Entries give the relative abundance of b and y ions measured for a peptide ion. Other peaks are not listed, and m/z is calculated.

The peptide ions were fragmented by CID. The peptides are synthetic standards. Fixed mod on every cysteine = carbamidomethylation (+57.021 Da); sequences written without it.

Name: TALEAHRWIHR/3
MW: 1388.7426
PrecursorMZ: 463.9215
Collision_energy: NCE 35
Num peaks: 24
173.092 11 b2
175.119 3 y1
213.135 1 y3++
286.176 2 b3
306.174 1 y4++
312.161 1 b6++
312.178 1 y2
384.225 4 y5++
390.212 4 b7++
415.219 1 b4
425.262 5 y3
452.754 9 y6++
483.251 2 b8++
486.256 1 b5
488.273 9 y7++
539.793 2 b9++
552.794 28 y8++
608.323 6 b10++
609.336 100 y9++
611.341 2 y4
623.315 1 b6
644.855 16 y10++
779.416 2 b7
1078.579 1 b9

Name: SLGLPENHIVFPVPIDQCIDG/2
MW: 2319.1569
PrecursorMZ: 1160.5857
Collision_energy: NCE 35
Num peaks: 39
371.229 1 b4
464.181 4 y4
468.282 1 b5
592.240 5 y5
597.324 2 b6
604.327 1 b11++
652.854 1 b12++
702.388 1 b13++
707.266 13 y6
805.406 1 y14++
807.456 1 b15++
820.351 2 y7
848.426 2 b8
862.427 1 y15++
917.403 100 y8
928.999 1 b17++
961.510 9 b9
975.475 30 y17++
1009.014 10 b18++
1016.472 3 y9
1032.017 1 y18++
1060.528 78 y19++
1060.579 78 b10
1065.556 21 b19++
1113.525 47 y10
1123.070 11 b20++
1207.647 47 b11
1260.593 60 y11
1304.700 3 b12
1359.661 6 y12
1403.768 98 b13
1472.745 1 y13
1500.821 1 b14
1609.804 1 y14
1613.905 24 b15
1723.847 2 y15
1728.932 6 b16
1856.990 3 b17
1949.943 4 y17

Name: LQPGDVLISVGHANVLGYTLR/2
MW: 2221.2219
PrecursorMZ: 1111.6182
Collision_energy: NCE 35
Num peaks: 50
339.203 1 b3
389.251 1 y3
511.251 1 b5
552.314 1 y4
572.317 1 y10++
600.828 1 y11++
608.838 1 b12++
609.336 4 y5
610.320 2 b6
644.356 1 b13++
650.362 2 y12++
693.878 1 y13++
701.378 1 b14++
722.420 4 y6
723.404 3 b7
750.420 1 y14++
750.912 1 b15++
806.962 1 y15++
821.488 2 y7
836.488 3 b8
856.496 6 y16++
914.010 1 y17++
917.497 1 b18++
923.520 1 b9
935.531 5 y8
942.521 1 y18++
991.047 100 y19++
1006.568 6 y9
1022.588 2 b10
1024.562 1 b20++
1055.076 1 y20++
1079.609 2 b11
1143.627 8 y10
1200.648 22 y11
1216.668 3 b12
1287.706 2 b13
1299.717 6 y12
1386.749 21 y13
1401.749 1 b14
1499.833 8 y14
1500.817 6 b15
1612.917 4 y15
1613.901 6 b16
1670.922 1 b17
1711.985 1 y16
1827.012 1 y17
1833.986 1 b18
1884.034 1 y18
1935.033 1 b19
1981.087 3 y19

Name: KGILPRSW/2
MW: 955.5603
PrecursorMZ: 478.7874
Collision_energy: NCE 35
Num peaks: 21
186.124 4 b2
205.097 3 y1
206.650 1 b4++
255.176 1 b5++
273.145 1 y4++
292.129 3 y2
299.208 9 b3
329.687 1 y5++
333.227 3 b6++
376.742 7 b7++
386.229 23 y6++
412.292 28 b4
414.740 1 y7++
448.230 2 y3
509.345 1 b5
545.283 70 y4
658.367 31 y5
665.446 2 b6
752.478 2 b7
771.451 18 y6
828.473 100 y7

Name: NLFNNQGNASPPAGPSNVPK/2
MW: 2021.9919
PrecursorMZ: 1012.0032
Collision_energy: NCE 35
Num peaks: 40
343.234 1 y3
375.203 1 b3
457.277 1 y4
482.267 2 y10++
489.246 1 b4
544.309 1 y5
561.301 1 y12++
603.289 1 b5
618.323 1 y13++
641.362 4 y6
646.833 1 y14++
698.383 12 y7
731.347 3 b6
769.420 2 y8
788.369 1 b7
824.906 6 y17++
866.473 4 y9
898.440 12 y18++
902.411 2 b8
954.982 1 y19++
963.526 100 y10
973.449 7 b9
1050.558 17 y11
1060.481 18 b10
1121.595 4 y12
1157.533 1 b11
1235.638 2 y13
1254.586 1 b12
1292.659 9 y14
1325.623 4 b13
1382.645 2 b14
1420.718 2 y15
1479.698 1 b15
1534.761 2 y16
1566.729 1 b16
1648.804 1 y17
1680.772 1 b17
1779.841 6 b18
1795.872 1 y18
1876.894 1 b19

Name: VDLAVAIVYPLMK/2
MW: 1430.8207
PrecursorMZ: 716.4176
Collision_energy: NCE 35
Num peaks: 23
215.103 1 b2
278.153 3 y2
328.187 3 b3
391.237 1 y3
399.224 17 b4
467.775 1 y8++
488.290 79 y4
498.292 26 b5
569.329 30 b6
609.370 3 y11++
651.353 100 y5
682.413 55 b7
750.422 69 y6
781.482 71 b8
863.506 54 y7
934.543 78 y8
944.545 56 b9
1033.611 19 y9
1041.598 1 b10
1104.649 5 y10
1154.682 3 b11
1217.733 1 y11
1285.722 9 b12

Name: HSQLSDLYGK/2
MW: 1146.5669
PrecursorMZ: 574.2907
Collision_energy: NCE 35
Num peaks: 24
204.134 23 y2
225.098 39 b2
277.140 1 b5++
298.158 1 y5++
353.157 7 b3
367.198 28 y3
391.196 2 b7++
398.216 1 y7++
462.245 1 y8++
466.241 13 b4
472.727 1 b8++
480.282 100 y4
501.238 2 b9++
505.761 2 y9++
553.273 5 b5
595.309 8 y5
668.300 67 b6
682.341 33 y6
781.384 30 b7
795.425 44 y7
923.483 65 y8
944.447 39 b8
1001.469 21 b9
1010.515 100 y9

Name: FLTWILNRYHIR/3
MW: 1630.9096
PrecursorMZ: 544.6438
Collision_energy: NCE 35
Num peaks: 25
175.119 2 y1
213.135 1 y3++
261.160 6 b2
288.203 1 y2
362.207 3 b3
425.262 1 y3
429.738 2 y6++
486.280 11 y7++
548.287 1 b4
588.325 1 y4
604.335 1 b9++
635.862 21 y9++
661.371 2 b5
672.864 1 b10++
686.386 100 y10++
729.406 2 b11++
742.928 8 y11++
744.426 2 y5
774.455 1 b6
858.469 1 y6
888.498 2 b7
971.553 1 y7
1044.599 1 b8
1084.637 1 y8
1207.662 1 b9

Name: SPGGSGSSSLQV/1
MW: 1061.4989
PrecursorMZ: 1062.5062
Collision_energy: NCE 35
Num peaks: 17
299.135 1 b4
359.229 3 y3
386.167 7 b5
443.188 16 b6
446.261 3 y4
530.221 14 b7
533.293 5 y5
617.253 12 b8
620.325 3 y6
677.346 10 y7
704.285 16 b9
764.378 21 y8
817.369 47 b10
821.400 15 y9
878.421 91 y10
945.427 100 b11
975.474 28 y11

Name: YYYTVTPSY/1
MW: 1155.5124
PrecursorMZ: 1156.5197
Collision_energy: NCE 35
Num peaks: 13
327.134 3 b2
366.166 13 y3
467.214 63 y4
490.197 10 b3
566.282 5 y5
591.245 10 b4
667.330 8 y6
690.313 20 b5
791.361 100 b6
830.393 14 y7
888.414 5 b7
975.446 19 b8
993.456 2 y8

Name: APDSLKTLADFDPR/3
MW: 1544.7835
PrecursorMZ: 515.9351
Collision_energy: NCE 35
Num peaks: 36
169.097 1 b2
175.119 2 y1
194.103 1 y3++
267.637 1 y4++
272.172 39 y2
284.124 1 b3
306.671 1 b6++
325.151 1 y5++
357.195 1 b7++
360.669 1 y6++
371.156 1 b4
387.199 1 y3
413.737 1 b8++
417.211 1 y7++
449.256 2 b9++
484.240 2 b5
506.769 5 b10++
531.783 1 y9++
534.267 1 y4
580.303 1 b11++
588.325 1 y10++
612.335 1 b6
631.841 2 y11++
637.817 100 b12++
649.294 2 y5
686.343 1 b13++
689.354 5 y12++
713.383 1 b7
720.331 1 y6
737.880 1 y13++
826.467 1 b8
833.415 1 y7
897.504 1 b9
934.463 1 y8
1012.531 1 b10
1159.599 1 b11

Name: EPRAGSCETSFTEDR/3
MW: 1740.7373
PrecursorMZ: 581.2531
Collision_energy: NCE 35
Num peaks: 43
175.119 2 y1
192.106 1 b3++
210.098 1 y3++
227.103 1 b2
256.135 1 b5++
260.622 1 y4++
290.146 10 y2
299.651 1 b6++
334.156 8 y5++
377.672 5 y6++
379.666 1 b7++
383.204 1 b3
419.188 20 y3
428.196 12 y7++
444.187 4 b8++
454.241 1 b4
492.717 2 y8++
494.711 10 b9++
511.262 20 b5
520.236 100 y4
538.227 16 b10++
572.732 16 y9++
598.294 1 b6
611.761 14 b11++
616.248 1 y10++
644.759 6 y11++
662.285 6 b12++
667.305 48 y5
680.278 1 y12++
726.807 4 b13++
754.337 41 y6
758.325 3 b7
758.328 3 y13++
806.855 10 y14++
855.384 16 y7
887.368 3 b8
984.427 3 y8
988.415 1 b9
1075.447 1 b10
1144.458 1 y9
1222.516 1 b11
1231.490 1 y10
1288.511 1 y11

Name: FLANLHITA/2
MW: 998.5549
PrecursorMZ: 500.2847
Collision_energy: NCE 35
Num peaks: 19
191.103 5 y2
221.126 1 y4++
261.160 35 b2
304.187 2 y3
332.197 6 b3
348.695 1 b6++
370.208 2 y7++
405.237 2 b7++
426.751 2 y8++
441.246 14 y4
455.761 28 b8++
554.330 5 y5
559.324 3 b5
668.373 15 y6
696.383 5 b6
739.410 100 y7
809.467 10 b7
852.494 4 y8
910.515 2 b8